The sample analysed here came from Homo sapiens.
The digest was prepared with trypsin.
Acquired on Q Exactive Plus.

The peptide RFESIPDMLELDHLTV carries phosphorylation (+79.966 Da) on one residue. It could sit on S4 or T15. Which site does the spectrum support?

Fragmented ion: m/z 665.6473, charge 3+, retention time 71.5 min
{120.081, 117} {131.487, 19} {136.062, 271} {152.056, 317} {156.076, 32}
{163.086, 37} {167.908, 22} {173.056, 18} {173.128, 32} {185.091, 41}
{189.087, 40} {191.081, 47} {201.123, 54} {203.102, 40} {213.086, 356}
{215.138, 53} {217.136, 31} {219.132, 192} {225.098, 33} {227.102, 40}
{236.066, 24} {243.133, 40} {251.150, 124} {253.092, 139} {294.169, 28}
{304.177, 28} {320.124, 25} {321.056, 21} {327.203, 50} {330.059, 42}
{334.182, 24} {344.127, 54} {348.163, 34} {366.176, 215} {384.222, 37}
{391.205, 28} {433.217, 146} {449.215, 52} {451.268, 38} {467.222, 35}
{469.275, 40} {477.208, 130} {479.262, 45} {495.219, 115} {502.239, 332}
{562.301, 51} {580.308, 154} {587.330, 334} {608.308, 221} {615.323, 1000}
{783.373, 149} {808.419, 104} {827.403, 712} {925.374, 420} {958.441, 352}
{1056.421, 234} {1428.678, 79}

Take y2 at 219.132, b7 at 925.374 and b8 at 1056.421: this evidence fits S4 and not T15. The modification resides on S4; written in full, RFES(+79.97)IPDMLELDHLTV.

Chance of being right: 99%
What each peak is: 120.081 is Imm-F, 185.091 is PD-28 internal, 201.123 is y2-18, 213.086 is PD internal, 215.138 is LT internal, 219.132 is y2, 225.098 is DH-28 internal, 243.133 is LE internal, 251.150 is HL internal, 253.092 is DH internal, 304.177 is b2, 344.127 is PDM internal, 366.176 is LDH internal, 433.217 is b3, 451.268 is y4-18, 467.222 is DHLT internal, 469.275 is y4, 479.262 is LDHL internal, 495.219 is ELDH internal, 502.239 is b4-98, 615.323 is b5-98, 783.373 is b13-98^2+, 808.419 is y7-18, 827.403 is b7-98, 925.374 is b7, 958.441 is b8-98, 1056.421 is b8, 1428.678 is b12-98